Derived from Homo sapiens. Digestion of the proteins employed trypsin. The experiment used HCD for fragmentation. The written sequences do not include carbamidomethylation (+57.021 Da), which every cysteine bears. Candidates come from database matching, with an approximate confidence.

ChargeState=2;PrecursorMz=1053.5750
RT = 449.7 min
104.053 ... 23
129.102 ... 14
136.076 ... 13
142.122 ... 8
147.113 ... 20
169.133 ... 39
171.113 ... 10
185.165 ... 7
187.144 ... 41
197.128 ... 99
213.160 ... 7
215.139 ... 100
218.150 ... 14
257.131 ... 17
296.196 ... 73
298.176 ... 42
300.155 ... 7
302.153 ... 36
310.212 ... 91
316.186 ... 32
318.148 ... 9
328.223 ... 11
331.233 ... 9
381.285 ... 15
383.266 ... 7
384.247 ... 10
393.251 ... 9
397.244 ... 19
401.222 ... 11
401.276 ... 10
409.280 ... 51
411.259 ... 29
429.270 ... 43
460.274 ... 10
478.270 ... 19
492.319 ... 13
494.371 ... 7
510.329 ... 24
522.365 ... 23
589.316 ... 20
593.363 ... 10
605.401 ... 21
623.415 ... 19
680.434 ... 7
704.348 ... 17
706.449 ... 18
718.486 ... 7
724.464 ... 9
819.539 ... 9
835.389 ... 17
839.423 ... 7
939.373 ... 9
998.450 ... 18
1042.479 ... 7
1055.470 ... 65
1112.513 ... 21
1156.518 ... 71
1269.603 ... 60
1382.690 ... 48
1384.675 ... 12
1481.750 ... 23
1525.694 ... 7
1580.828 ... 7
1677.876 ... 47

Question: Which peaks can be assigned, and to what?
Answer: 147.11 y1 +K | 218.15 y2 +A | 331.23 y3 +L | 460.27 y4 +E | 589.32 y5 +E | 704.35 y6 +D | 835.39 y7 +M | 998.45 y8 +Y | 1055.47 y9 +G | 1156.52 y10 +T | 1269.60 y11 +L | 1382.69 y12 +I | 1481.75 y13 +V | 1580.83 y14 +V | 1677.88 y15 +P | 215.14 b2 +IT | 328.22 b3 +L | 429.27 b4 +T | 724.46 b7 +PVV | 129.10 y1-H2O | 197.13 b2-H2O | 310.21 b3-H2O | 411.26 b4-H2O | 706.45 b7-H2O | 819.54 b8-H2O | 187.14 a2 | 401.28 a4 | 185.17 internal-VI-CO | 213.16 internal-VI | 296.20 internal-PVV | 298.18 internal-TPV | 316.19 internal-TLT | 397.24 internal-TPVV | 409.28 internal-PVVI | 522.37 internal-PVVIL | 623.42 internal-PVVILT | 104.05 immonium M | 136.08 immonium Y

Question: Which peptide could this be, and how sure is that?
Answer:
  ITLTPVVILTGYMDEELAK: 99%

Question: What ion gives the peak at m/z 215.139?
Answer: The peak at m/z 215.139 is b2: the first 2 residues (IT), charge 1+.

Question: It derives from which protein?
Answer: Testis-expressed basic protein 1 (TSBP1, Q5SRN2), residues 207 to 225.

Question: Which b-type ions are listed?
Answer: b2, b3, b4 and b7.